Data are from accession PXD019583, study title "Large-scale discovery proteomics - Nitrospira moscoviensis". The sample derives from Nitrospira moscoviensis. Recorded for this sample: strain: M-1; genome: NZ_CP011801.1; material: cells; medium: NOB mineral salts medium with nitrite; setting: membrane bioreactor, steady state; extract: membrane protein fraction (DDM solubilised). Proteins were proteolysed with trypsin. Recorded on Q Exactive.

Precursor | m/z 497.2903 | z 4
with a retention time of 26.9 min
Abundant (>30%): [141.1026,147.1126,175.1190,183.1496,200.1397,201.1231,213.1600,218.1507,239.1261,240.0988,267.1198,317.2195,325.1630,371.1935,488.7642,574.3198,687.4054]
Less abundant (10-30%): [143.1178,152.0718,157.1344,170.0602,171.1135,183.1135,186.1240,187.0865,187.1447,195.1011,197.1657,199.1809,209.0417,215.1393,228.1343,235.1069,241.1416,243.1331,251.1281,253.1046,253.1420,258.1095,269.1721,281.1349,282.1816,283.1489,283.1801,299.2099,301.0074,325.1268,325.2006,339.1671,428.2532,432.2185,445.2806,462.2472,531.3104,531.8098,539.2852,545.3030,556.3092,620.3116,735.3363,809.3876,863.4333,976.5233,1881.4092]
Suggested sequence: (+57.02)-KISSM(+15.99)KDLLPILEQVAK
P(correct): 0.50
Alternatives: K(+57.02)ISSM(+15.99)KDLLPILEQVAK (0.40)
Too few site-determining ions to place the modification firmly.
Source protein: Chaperonin GroEL (groEL, A0A0K2G9S5) | Position in protein: 225-241 | Protein's organism: Nitrospira moscoviensis | Precursor neutral mass: 1985.132 Da
Ions assigned (top candidate):
b2-H2O²⁺: 141.1026
y1: 147.1126
b1: 186.1240
y2-H2O: 200.1397
y2-NH3: 201.1231
y2: 218.1507
b4-H2O²⁺: 228.1343
b2-NH3: 282.1816
b2: 299.2099
y3: 317.2195
int. LEQ: 371.1935
y4-NH3: 428.2532
b7²⁺: 432.2185
y4: 445.2806
b8²⁺: 488.7642
b9²⁺: 545.3030
y5-H2O: 556.3092
y5: 574.3198
b5: 620.3116
y6: 687.4054
b7: 863.4333
b8: 976.5233